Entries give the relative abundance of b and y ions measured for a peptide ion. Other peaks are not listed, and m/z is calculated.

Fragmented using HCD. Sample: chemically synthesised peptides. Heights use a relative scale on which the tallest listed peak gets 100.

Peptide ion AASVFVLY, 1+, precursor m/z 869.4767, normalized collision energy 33
143.081 9 b2
182.081 10 y1
230.114 59 b3
295.165 42 y2
329.182 82 b4
476.250 100 b5
575.319 28 b6

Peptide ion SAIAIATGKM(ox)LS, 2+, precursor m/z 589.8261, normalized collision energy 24
159.076 12 b2
219.134 18 y2
272.160 47 b3
343.198 100 b4
366.169 6 y3
456.282 35 b5
480.763 65 b10 2+
527.319 18 b6
537.305 12 b11 2+
551.286 35 y5
628.366 12 b7
652.333 35 y6
723.371 88 y7
813.483 18 b9
836.455 35 y8
907.492 29 y9
960.518 41 b10

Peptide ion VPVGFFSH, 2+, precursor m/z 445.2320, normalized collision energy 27
156.077 18 y1
197.128 26 b2
243.109 10 y2
296.197 3 b3
390.177 6 y3
395.698 100 y7 2+
537.246 3 y4
594.267 47 y5
693.336 29 y6
790.388 14 y7

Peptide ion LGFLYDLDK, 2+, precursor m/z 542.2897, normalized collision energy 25
147.113 4 y1
171.113 29 b2
262.140 6 y2
318.181 47 b3
375.224 9 y3
383.703 2 y6 2+
431.265 8 b4
457.237 34 y7 2+
490.251 16 y4
594.329 2 b5
653.314 100 y5
709.356 2 b6
766.398 69 y6
822.440 1 b7
913.467 49 y7
937.467 1 b8
970.488 92 y8

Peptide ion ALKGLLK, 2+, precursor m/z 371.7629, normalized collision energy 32
147.113 93 y1
185.128 22 b2
260.197 65 y2
279.702 16 y5 2+
313.223 2 b3
336.244 17 y6 2+
370.245 14 b4
373.281 20 y3
430.302 90 y4
483.329 26 b5
558.397 100 y5
596.413 9 b6
671.481 13 y6

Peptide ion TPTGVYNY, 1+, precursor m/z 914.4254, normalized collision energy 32
199.108 26 b2
296.124 27 y2
300.155 9 b3
357.177 92 b4
456.245 100 b5
459.187 10 y3
619.309 31 b6
716.325 21 y6
733.352 12 b7

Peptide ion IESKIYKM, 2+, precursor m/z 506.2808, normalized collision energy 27
150.058 25 y1
243.134 62 b2
278.153 13 y2
330.166 5 b3
385.217 22 y6 2+
431.755 19 b7 2+
441.217 15 y3
449.739 19 y7 2+
458.261 12 b4
554.301 12 y4
571.345 13 b5
682.396 5 y5
734.408 23 b6
769.428 100 y6
862.503 11 b7
898.470 54 y7

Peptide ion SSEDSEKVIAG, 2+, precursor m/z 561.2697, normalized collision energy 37
147.076 100 y2
175.071 30 b2
260.160 5 y3
304.114 5 b3
419.141 13 b4
487.324 6 y5
506.173 7 b5
616.366 3 y6
635.216 19 b6
703.398 5 y7
763.310 18 b7
818.425 7 y8
862.379 67 b8
947.468 4 y9
975.463 11 b9

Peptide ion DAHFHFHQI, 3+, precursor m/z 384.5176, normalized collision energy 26
132.102 63 y1
187.071 29 b2
260.160 22 y2
304.632 24 b5 2+
324.130 65 b3
378.167 6 b6 2+
397.219 19 y3
414.711 28 y6 2+
446.696 100 b7 2+
471.199 28 b4
483.241 70 y7 2+
510.725 65 b8 2+
518.759 24 y8 2+
544.288 24 y4
608.258 38 b5
681.347 16 y5
755.326 69 b6
828.415 13 y6
892.385 38 b7